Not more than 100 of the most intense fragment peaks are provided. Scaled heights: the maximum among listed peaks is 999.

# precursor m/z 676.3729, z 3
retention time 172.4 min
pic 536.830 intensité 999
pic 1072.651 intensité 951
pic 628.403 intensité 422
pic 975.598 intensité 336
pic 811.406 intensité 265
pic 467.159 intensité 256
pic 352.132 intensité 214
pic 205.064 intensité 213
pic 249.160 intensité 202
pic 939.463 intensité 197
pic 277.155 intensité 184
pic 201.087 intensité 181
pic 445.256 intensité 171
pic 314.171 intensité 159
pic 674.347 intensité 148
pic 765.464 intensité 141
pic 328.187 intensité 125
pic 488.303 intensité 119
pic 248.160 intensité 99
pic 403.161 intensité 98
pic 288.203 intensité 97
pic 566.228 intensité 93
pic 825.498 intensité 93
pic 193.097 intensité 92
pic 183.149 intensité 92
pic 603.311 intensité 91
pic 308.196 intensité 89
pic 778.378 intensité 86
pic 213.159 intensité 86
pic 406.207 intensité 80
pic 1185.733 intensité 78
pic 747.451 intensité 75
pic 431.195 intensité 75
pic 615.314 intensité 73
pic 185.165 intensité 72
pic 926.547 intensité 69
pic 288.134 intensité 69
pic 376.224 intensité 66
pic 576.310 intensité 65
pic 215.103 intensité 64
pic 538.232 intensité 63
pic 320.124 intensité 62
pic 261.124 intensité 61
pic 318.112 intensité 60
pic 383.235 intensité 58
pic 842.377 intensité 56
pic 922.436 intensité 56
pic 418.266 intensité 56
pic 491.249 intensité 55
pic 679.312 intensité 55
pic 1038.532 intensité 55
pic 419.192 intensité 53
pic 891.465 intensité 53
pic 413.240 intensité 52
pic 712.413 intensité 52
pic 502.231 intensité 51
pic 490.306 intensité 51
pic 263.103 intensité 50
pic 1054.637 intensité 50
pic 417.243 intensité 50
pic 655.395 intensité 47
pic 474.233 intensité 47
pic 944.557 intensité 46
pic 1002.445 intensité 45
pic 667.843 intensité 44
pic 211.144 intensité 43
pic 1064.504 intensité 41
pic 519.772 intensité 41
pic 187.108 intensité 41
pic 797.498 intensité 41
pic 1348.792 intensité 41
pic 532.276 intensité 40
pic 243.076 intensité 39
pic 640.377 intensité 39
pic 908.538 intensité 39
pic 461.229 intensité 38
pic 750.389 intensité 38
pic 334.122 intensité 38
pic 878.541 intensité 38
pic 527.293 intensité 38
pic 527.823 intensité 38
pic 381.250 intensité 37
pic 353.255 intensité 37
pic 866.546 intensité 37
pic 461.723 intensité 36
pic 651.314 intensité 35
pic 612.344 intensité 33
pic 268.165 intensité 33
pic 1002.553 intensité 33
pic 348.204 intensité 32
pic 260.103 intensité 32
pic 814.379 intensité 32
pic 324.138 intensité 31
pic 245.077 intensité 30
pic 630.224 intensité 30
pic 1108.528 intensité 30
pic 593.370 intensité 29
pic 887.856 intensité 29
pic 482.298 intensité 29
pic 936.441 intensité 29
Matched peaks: 248.160 y2, 418.266 y4, 628.403 y6, 765.464 y7, 383.235 y7^2+, 878.541 y8, 975.598 y9, 488.303 y9^2+, 1072.651 y10, 536.830 y10^2+, 1185.733 y11, 593.370 y11^2+, 1348.792 y12, 205.064 b2, 352.132 b3, 467.159 b4, 566.228 b5, 679.312 b6, 842.377 b7, 747.451 y7-H2O, 1054.637 y10-H2O, 527.823 y10-H2O^2+, 288.134 b3-CH4SO, 334.122 b3-H2O, 403.161 b4-CH4SO, 502.231 b5-CH4SO, 615.314 b6-CH4SO, 778.378 b7-CH4SO, 891.465 b8-CH4SO, 324.138 a3, 538.232 a5, 651.314 a6, 814.379 a7, 183.149 internal LP-CO, 185.165 internal VI-CO, 187.108 internal DV-CO, 211.144 internal LP, 213.159 internal VI, 215.103 internal DV, 249.160 internal IY-CO, 263.103 internal FD, 268.165 internal PIG, 277.155 internal IY, 308.196 internal LPP, 320.124 internal GFD, 328.187 internal DVI, 348.204 internal PIH, 376.224 internal VIY, 381.250 internal PIGL, 419.192 internal GFDV, 445.256 internal PPIH, 482.298 internal PIGLT, 491.249 internal DVIY, 655.395 internal PPIHPI
Best hit: M[+15.9949]GFDVIYLPPIHPIGLTK (firm, 99%)
Modified residues: oxidation on M1; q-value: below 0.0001; Source protein: Alpha-1,4-glucan:maltose-1-phosphate maltosyltransferase (glgE, Q8KAR6); Residues: 243-260; Protein's organism: Chlorobaculum tepidum; Measured neutral mass: 2026.097 Da

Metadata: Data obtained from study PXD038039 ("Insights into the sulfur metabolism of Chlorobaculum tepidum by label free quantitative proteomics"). The sample derives from Chlorobaculum tepidum TLS. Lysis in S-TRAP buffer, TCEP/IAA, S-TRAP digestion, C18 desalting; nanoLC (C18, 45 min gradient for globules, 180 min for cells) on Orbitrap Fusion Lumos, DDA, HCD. Sample conditions: material: whole cell lysate; time: 40 hours post incubation. Digestion protease: trypsin. Fragmented using HCD.